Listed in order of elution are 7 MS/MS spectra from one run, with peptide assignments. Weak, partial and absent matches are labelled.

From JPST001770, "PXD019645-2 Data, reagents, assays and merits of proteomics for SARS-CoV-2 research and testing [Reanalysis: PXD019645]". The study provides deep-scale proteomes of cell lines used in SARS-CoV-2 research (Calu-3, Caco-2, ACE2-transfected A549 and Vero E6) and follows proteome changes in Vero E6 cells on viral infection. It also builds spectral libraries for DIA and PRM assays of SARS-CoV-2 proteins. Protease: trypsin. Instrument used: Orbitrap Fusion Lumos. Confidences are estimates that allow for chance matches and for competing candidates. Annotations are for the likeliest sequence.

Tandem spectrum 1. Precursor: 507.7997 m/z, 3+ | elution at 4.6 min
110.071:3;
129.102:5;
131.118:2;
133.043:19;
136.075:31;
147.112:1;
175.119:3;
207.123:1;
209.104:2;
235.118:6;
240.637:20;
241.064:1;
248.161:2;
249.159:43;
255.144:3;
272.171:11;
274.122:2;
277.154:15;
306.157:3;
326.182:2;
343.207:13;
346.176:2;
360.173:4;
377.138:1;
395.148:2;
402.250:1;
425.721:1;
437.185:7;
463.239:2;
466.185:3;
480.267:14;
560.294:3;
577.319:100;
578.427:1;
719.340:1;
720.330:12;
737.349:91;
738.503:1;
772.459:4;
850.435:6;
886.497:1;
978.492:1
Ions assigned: nothing assigned
Best hit: no confident match

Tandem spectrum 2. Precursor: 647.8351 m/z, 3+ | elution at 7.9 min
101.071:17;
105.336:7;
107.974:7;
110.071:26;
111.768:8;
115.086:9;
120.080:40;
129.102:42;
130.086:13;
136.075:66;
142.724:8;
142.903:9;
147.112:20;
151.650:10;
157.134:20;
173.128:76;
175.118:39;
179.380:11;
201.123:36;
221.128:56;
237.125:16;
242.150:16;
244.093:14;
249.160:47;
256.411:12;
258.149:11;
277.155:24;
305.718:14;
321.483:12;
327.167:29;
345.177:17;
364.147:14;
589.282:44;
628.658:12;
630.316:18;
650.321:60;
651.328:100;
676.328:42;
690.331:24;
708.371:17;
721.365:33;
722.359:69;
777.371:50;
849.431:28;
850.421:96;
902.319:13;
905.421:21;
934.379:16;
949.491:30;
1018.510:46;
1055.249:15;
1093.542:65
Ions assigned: nothing assigned
Best hit: no confident match

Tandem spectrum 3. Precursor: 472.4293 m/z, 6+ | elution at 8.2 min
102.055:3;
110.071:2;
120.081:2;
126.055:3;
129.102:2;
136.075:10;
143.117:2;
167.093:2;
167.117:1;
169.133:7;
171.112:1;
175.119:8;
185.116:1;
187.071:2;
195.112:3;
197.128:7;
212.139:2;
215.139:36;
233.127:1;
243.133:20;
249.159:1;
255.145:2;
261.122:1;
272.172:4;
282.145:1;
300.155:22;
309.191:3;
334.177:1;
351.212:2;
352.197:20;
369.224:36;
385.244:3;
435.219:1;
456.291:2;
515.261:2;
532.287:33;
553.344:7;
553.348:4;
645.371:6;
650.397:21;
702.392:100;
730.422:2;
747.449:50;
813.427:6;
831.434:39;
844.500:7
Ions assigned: nothing assigned
Best hit: unknown

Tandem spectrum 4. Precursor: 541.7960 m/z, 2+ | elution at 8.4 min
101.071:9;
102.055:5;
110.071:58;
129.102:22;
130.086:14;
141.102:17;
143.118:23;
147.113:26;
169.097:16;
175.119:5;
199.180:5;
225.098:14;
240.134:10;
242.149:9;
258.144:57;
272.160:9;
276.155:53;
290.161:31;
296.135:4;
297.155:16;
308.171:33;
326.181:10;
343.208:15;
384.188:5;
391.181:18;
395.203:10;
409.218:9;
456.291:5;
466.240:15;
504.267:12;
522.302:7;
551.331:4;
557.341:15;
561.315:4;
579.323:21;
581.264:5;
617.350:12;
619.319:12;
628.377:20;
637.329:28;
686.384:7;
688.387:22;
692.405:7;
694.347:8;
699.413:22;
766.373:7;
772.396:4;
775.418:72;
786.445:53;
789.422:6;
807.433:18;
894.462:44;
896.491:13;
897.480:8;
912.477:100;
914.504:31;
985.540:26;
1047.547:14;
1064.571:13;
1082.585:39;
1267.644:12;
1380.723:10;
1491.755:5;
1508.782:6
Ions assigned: 147.11 is y1, 276.16 is y2, 391.18 is y3, 504.27 is y4, 579.32 is b5, 692.41 is b6, 807.43 is b7, 129.10 is y1-H2O, 130.09 is y1-NH3, 258.14 is y2-H2O, 561.32 is b5-H2O, 789.42 is b7-H2O, 551.33 is a5, 1082.59 is prec, 102.06 is E immonium
Best hit: PDRLPLDEK 45% or HAKLELDEK 40% or none of these 15%

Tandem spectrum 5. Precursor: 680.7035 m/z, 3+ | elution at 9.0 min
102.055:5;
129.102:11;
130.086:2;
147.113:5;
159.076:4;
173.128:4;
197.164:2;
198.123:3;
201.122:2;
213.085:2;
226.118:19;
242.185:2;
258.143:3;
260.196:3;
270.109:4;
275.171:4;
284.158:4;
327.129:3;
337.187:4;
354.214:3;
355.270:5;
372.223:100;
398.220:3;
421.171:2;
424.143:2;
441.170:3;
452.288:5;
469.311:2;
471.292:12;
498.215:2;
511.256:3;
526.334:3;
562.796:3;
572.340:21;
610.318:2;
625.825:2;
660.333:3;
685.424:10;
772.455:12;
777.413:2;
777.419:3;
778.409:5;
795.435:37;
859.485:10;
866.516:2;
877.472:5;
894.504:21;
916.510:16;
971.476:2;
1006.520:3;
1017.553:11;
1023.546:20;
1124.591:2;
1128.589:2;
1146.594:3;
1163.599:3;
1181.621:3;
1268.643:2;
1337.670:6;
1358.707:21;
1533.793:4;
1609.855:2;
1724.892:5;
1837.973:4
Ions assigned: nothing assigned
Best hit: unknown

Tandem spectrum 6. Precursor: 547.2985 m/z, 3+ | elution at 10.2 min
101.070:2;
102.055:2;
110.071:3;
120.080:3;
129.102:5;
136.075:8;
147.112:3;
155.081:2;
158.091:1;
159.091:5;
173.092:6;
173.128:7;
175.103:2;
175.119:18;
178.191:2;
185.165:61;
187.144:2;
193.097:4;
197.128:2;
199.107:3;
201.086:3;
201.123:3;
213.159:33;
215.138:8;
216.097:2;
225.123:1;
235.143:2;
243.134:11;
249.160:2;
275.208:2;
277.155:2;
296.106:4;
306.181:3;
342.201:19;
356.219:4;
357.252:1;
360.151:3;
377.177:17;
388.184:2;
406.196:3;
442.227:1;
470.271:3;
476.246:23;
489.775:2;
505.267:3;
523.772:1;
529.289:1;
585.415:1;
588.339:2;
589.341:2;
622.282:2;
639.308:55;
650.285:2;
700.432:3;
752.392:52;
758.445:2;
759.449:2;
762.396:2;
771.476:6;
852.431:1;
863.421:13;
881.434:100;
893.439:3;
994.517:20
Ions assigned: nothing assigned
Best hit: unassigned

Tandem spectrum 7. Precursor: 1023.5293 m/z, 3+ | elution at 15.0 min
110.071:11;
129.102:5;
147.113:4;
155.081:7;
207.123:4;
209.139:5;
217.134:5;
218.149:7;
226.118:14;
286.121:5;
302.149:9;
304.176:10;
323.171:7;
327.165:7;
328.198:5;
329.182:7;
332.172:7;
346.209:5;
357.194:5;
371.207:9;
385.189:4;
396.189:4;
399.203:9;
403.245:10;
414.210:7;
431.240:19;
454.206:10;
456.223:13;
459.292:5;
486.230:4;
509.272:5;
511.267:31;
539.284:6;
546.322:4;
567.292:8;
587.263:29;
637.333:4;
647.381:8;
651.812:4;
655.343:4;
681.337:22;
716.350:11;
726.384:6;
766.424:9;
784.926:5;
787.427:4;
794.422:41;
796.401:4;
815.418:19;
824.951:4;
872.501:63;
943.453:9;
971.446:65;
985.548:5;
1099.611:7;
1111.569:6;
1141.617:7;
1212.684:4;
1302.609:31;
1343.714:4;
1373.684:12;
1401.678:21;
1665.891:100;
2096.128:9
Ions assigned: nothing assigned
Best hit: not identified